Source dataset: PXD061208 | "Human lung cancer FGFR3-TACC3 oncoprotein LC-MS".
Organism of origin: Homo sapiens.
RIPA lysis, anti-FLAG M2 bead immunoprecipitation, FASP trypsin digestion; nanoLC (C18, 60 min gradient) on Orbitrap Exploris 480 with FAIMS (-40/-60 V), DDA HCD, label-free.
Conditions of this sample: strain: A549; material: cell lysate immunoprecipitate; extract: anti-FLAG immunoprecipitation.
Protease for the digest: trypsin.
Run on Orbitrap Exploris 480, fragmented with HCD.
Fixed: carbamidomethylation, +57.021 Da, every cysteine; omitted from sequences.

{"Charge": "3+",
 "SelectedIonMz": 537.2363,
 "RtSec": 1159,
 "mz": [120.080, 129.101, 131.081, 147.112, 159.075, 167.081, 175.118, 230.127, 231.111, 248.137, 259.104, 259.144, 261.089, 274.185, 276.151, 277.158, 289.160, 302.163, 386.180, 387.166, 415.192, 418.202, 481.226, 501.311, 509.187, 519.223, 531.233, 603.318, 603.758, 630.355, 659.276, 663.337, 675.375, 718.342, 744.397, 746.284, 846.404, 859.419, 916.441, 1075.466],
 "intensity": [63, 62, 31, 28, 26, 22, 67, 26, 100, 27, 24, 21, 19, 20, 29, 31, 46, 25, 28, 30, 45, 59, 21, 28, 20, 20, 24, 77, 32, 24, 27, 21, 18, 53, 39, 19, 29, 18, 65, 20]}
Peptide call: QFQMNDQDGKENR [firm]
Modifications: none
Molecular formula: C64H100N22O25S
Theoretical neutral mass: 1608.6951 Da
Precursor mass error: -5.0 ppm
Intensity explained: 50%
Backbone bonds with an ion: 8 of 12
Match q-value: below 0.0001
From protein: Protein PRRC2B (PRRC2B, Q5JSZ5)
Neutral mass: 1608.687 Da
Peak identities: 175.118 (y1), 289.160 (y2), 418.202 (y3), 603.318 (y5), 302.163 (y5++), 718.342 (y6), 846.404 (y7), 1075.466 (y9), 603.758 (y10++), 415.192 (y7-NH3++), 659.276 (y11-NH3++), 259.104 (b2-NH3), 386.180 (b3-H2O), 387.166 (b3-NH3), 746.284 (b6-H2O), 248.137 (a2), 531.233 (p-H2O+++), 120.080 (immonium F)
Likely interfering peptide: GTGDNENLVR (2+), giving 159.075 (b2), 274.185 (y2), 501.311 (y4), 630.355 (y5), 744.397 (y6), 859.419 (y7), 916.441 (y8)